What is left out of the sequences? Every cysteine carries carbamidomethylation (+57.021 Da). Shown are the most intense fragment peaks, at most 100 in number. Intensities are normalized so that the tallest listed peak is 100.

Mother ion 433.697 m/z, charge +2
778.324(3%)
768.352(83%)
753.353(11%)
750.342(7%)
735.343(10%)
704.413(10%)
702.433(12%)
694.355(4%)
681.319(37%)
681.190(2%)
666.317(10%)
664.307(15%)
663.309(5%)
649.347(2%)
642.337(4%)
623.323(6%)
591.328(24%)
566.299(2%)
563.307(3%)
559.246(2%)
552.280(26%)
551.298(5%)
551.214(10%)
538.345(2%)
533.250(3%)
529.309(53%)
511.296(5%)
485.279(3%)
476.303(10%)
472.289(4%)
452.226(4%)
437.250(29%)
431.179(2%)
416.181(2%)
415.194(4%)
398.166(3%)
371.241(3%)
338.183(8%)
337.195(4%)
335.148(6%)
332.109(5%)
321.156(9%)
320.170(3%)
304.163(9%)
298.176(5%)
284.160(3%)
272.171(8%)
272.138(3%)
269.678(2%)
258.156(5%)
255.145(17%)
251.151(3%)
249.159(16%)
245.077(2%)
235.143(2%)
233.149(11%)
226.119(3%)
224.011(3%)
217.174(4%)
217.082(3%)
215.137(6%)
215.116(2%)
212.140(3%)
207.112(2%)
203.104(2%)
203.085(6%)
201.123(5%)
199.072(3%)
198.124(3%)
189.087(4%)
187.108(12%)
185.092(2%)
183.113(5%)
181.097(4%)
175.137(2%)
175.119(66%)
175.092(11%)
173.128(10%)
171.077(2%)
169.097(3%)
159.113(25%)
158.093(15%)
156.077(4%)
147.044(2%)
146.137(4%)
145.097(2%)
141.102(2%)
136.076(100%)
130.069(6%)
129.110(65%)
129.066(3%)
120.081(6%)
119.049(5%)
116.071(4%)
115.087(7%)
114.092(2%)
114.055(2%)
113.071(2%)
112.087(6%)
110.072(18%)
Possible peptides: {"MALSECR": 0.90}
Molecular formula: C33H59N11O12S2
Monoisotopic mass: 865.3786 Da
Bonds covered: 5 of 6
From protein: Regulatory-associated protein of mTOR (RPTOR, Q8N122)
Organism: Homo sapiens
Neutral mass: 865.379 Da
Fragment matches: {"Imm-R-NH3": 112.087, "y1-NH3": 158.093, "a2": 175.092, "y1": 175.119, "b2": 203.085, "y2": 335.148, "y4": 551.214, "y5": 664.307, "y6": 735.343}
Another precursor seems to contribute: VSEDVYR [z=2] - b2 187.108, y2 338.183, b4 431.179, y3 437.250, y4 552.280, y5 681.319, y6 768.352

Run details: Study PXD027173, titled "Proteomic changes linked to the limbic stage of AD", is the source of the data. Sampled organism(s): Homo sapiens. Experimental condition: material: brain tissue, entorhinal cortex; clinical group: Alzheimer's disease (Braak stage III-IV); extract: NAS-d3 chemical acetylation, unenriched peptides (global proteome and acetylome). The proteins underwent trypsin digestion. Spectra were acquired by HCD fragmentation; the instrument was Q Exactive HF.